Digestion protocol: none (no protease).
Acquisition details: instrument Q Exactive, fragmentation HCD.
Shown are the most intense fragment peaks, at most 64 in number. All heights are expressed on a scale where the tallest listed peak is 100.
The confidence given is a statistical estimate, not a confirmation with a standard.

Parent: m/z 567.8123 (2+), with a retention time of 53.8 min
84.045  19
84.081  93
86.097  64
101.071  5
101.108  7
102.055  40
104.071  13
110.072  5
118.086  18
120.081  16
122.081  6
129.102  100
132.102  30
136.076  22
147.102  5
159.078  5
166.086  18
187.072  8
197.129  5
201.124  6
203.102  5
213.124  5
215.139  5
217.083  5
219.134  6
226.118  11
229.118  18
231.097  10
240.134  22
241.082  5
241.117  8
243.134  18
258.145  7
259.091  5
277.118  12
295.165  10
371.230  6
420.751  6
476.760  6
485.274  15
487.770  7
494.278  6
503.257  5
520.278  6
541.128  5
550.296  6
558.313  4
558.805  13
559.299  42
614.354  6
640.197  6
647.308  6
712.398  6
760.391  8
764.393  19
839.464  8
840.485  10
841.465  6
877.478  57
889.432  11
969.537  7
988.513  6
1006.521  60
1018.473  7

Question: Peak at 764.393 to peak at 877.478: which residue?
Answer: It works out to 113.085, which fits leucine or isoleucine (L/I) (residue mass 113.084).

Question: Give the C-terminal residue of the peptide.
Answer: F = phenylalanine.

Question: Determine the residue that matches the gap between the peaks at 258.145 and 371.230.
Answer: The gap amounts to 113.085; the matching residue is leucine or isoleucine (L/I) at residue mass 113.084.

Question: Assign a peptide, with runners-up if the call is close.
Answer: KELARIEEF
Match confidence: confident, 99%

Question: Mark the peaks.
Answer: 166.086 [y(1)]; 764.393 [y(6)]; 877.478 [y(7)]; 1006.521 [y(8)]; 258.145 [b(2)]; 371.230 [b(3)]; 420.751 [b(7)²⁺]; 969.537 [b(8)]; 485.274 [b(8)²⁺]; 277.118 [y(2)-H2O]; 988.513 [y(8)-H2O]; 240.134 [b(2)-H2O]; 241.117 [b(2)-NH3]; 213.124 [b(4)-NH3²⁺]; 476.760 [b(8)-NH3²⁺]; 101.108 [a(1)]; 558.805 [parent-H2O²⁺]; 559.299 [parent-NH3²⁺]; 215.139 [int(EL-CO)]; 231.097 [int(EE-CO)]; 241.082 [int(EE-H2O)]; 243.134 [int(EL)]; 259.091 [int(EE)]; 84.045 [E-H2O immonium]; 84.081 [K-NH3 immonium]; 86.097 [L/I immonium]; 102.055 [E immonium]; 120.081 [F immonium]

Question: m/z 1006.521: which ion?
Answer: Assignment for m/z 1006.521: y(8), i.e. the last 8 residues (ELARIEEF), charge 1+.

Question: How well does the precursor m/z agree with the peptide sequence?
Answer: The expected m/z is 567.8113, making the error +1.7 ppm.

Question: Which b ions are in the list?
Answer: b2, b3, b7 and b8.

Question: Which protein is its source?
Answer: Centrosomal P4.1-associated protein (CPAP, Q9HC77), residues 954 to 962.